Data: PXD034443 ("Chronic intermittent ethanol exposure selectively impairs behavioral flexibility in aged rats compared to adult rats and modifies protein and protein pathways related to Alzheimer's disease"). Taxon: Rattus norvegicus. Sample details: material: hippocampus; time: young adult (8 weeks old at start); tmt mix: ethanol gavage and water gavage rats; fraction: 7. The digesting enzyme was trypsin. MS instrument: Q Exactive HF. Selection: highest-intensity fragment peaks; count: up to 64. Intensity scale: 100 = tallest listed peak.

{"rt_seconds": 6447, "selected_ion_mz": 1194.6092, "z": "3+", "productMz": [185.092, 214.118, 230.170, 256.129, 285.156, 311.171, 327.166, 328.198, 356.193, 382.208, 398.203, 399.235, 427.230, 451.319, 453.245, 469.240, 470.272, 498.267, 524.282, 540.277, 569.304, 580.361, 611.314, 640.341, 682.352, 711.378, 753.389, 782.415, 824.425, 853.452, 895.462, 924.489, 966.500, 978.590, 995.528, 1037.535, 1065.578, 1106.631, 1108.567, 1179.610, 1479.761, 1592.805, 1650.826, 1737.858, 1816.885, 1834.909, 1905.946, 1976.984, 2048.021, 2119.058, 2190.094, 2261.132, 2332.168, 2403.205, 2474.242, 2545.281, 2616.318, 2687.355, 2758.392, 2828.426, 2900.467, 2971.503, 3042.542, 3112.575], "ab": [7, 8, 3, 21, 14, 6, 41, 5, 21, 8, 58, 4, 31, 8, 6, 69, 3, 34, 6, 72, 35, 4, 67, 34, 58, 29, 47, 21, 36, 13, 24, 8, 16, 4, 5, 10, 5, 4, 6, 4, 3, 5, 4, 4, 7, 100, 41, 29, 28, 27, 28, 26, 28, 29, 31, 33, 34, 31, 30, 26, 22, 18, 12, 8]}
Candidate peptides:
* [Acetyl]-AAAAAAAAAAAAAAAAAAAAAAAAPSGGGGGEEERLEEK[TMTpro] (prob. 99%)
Mods: acetylation on the N-terminus and a TMTpro tag on K39
Monoisotopic mass: 3580.8042 Da
Share of listed intensity explained: 79%
Protein: Isoform B of Methyl-CpG-binding protein 2 (Mecp2, Q00566-2)
Location: 2-40
Organism: Rattus norvegicus
Measured neutral mass: 3580.806 Da
Identified fragments: 1834.909 y15, 540.277 b7, 469.240 b6, 611.314 b8, 682.352 b9, 398.203 b5, 753.389 b10, 1905.946 y16, 327.166 b4, 824.425 b11, 2616.318 y26, 2545.281 y25, 2687.355 y27, 2474.242 y24, 2758.392 y28, 1976.984 y17, 2403.205 y23, 2048.021 y18, 2332.168 y22, 2190.094 y20, 2119.058 y19, 2261.132 y21, 895.462 b12, 2900.467 y30, 256.129 b3, 2971.503 y31, 966.500 b13, 285.156 int(AAAA), 3042.542 y32, 1037.535 b14, 451.319 y1, 214.118 int(AAA), 185.092 b2, 1816.885 y15-H2O, 311.171 int(AAAP), 1108.567 b15, 1592.805 y34²⁺, 399.235 int(ERL), 1737.858 y14, 1650.826 y13, 978.590 y5, 580.361 y2, 1179.610 b16, 1479.761 y10